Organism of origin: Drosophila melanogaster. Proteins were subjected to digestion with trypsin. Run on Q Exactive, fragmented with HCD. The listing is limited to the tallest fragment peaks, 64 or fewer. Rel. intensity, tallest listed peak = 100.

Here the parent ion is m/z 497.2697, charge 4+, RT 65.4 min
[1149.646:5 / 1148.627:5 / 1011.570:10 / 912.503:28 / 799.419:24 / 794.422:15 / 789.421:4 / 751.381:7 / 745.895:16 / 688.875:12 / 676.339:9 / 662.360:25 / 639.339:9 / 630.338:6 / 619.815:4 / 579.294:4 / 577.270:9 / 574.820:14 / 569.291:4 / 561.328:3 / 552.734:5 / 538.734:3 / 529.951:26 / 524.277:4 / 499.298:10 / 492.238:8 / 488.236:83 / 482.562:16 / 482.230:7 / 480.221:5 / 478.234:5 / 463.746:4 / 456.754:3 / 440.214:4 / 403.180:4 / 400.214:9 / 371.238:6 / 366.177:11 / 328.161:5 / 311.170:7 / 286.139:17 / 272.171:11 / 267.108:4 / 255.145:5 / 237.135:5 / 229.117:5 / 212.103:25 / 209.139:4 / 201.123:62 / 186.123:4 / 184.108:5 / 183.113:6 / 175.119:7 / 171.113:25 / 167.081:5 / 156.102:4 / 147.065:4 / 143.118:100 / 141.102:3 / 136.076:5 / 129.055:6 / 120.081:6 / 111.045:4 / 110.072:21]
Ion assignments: 175.12 (y_1 +R), 272.17 (y_2 +P), 371.24 (y_3 +V), 186.12 (y_3++), 499.30 (y_4 +Q), 662.36 (y_5 +Y), 799.42 (y_6 +H), 400.21 (y_6++), 912.50 (y_7 +I), 456.75 (y_7++), 1011.57 (y_8 +V), 1148.63 (y_9 +H), 574.82 (y_9++), 639.34 (y_10++ +E), 688.88 (y_11++ +V), 745.90 (y_12++ +N), 794.42 (y_13++ +P), 529.95 (y_13+++), 171.11 (b_2 +GL), 286.14 (b_3 +D), 255.15 (y_2-NH3), 630.34 (y_10-H2O++), 143.12 (a_2), 184.11 (int. PN-CO), 201.12 (int. LD-CO), 209.14 (int. HV-CO), 212.10 (int. PN), 229.12 (int. LD), 237.14 (int. HV), 267.11 (int. EH), 311.17 (int. PNV), 366.18 (int. VEH), 440.21 (int. DIPN), 480.22 (int. NVEH), 577.27 (int. PNVEH), 676.34 (int. PNVEHV), 110.07 (immonium H), 136.08 (immonium Y)
First choice: GLDIPNVEHVIHYQVPR, 99%
Modified residues: none
Mass error: +0.7 ppm
Share of listed intensity explained: 73%
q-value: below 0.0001
Precursor neutral mass: 1985.050 Da
Residues whose order the peaks leave open: G1-L2